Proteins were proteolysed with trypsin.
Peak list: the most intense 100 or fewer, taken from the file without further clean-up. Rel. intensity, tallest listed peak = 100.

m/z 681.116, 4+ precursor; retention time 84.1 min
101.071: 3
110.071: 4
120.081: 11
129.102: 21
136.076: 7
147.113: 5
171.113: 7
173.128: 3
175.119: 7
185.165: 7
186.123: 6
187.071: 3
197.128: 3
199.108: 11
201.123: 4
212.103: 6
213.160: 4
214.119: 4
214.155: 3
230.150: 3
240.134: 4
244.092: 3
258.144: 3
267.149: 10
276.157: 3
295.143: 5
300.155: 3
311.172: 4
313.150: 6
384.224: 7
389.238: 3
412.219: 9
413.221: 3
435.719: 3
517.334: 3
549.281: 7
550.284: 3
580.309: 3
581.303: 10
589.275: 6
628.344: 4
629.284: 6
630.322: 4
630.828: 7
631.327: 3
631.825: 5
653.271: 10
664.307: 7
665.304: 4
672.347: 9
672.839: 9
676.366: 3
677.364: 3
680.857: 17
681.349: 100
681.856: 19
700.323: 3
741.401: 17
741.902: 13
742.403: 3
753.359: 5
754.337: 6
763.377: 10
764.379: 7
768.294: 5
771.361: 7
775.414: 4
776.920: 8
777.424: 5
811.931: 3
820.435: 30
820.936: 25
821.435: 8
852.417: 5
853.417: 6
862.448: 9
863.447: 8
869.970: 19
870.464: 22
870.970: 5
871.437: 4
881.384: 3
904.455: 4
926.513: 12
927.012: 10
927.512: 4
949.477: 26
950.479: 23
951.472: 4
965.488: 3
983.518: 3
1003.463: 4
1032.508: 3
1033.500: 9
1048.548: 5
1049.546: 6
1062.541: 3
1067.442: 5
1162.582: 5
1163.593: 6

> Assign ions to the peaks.
mz,ion
147.113,y1 +K
276.157,y2 +E
389.238,y3 +L
517.334,y4 +K
741.401,y12^2+
776.920,y13^2+ +A
820.435,y14^2+ +S
869.970,y15^2+ +V
926.513,y16^2+ +L
700.323,b7
771.361,b8 +A
983.518,b10 +VL
129.102,y1-H2O
258.144,y2-H2O
549.281,y9-H2O^2+
753.359,b8-H2O
754.337,b8-NH3
852.417,b9-H2O
101.071,a1
214.155,a2
741.902,y12^2+ 13C
742.403,y12^2+ 13C2
777.424,y13^2+ 13C
820.936,y14^2+ 13C
821.435,y14^2+ 13C2
870.464,y15^2+ 13C
870.970,y15^2+ 13C2
927.012,y16^2+ 13C
927.512,y16^2+ 13C2

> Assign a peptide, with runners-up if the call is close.
QLNETGGAVLVSAPIRPEEQDKLEK (prob. 99%)

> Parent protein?
Dystrophin (Dmd, P11531), residues 2269 to 2293.